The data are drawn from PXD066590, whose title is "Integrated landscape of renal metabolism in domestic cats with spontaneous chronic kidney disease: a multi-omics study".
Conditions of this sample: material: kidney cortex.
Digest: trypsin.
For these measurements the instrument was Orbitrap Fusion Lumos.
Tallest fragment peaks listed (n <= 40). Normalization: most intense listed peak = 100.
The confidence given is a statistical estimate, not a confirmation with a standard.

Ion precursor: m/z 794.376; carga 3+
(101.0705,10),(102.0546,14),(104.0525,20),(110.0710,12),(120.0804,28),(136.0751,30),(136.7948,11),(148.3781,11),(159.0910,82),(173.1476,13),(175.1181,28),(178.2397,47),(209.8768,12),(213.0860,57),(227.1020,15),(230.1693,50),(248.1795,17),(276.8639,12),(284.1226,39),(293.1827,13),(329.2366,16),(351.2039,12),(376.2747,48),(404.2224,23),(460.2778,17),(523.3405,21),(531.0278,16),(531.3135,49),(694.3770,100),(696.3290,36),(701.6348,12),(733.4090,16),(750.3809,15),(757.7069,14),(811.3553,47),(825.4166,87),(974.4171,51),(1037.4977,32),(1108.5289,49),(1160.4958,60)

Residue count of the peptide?
The peptide is 18 residues long.

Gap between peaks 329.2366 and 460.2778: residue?
With a residue mass of 131.0405, methionine (M) matches the gap of 131.0412.

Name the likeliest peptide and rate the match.
[+229.1629]-VMAYMPDAIWYDYETGAR
ID confidence: 99%

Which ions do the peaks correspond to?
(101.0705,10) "n/a",(102.0546,14) "imm(E)",(104.0525,20) "imm(M)",(110.0710,12) "n/a",(120.0804,28) "n/a",(136.0751,30) "imm(Y)",(136.7948,11) "n/a",(148.3781,11) "n/a",(159.0910,82) "imm(W)",(173.1476,13) "n/a",(175.1181,28) "y(1)",(178.2397,47) "n/a",(209.8768,12) "n/a",(213.0860,57) "int PD",(227.1020,15) "n/a",(230.1693,50) "whole tag",(248.1795,17) "n/a",(276.8639,12) "n/a",(284.1226,39) "int PDA",(293.1827,13) "n/a",(329.2366,16) "b(1)",(351.2039,12) "n/a",(376.2747,48) "n/a",(404.2224,23) "y(4)",(460.2778,17) "b(2)",(523.3405,21) "n/a",(531.0278,16) "n/a",(531.3135,49) "b(3)",(694.3770,100) "b(4)",(696.3290,36) "y(6)",(701.6348,12) "n/a",(733.4090,16) "n/a",(750.3809,15) "n/a",(757.7069,14) "n/a",(811.3553,47) "y(7)",(825.4166,87) "b(5)",(974.4171,51) "y(8)",(1037.4977,32) "b(7)",(1108.5289,49) "b(8)",(1160.4958,60) "y(9)"

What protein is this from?
P-type domain-containing protein (MGAM, A0ABI7Z024), residues 742 to 759.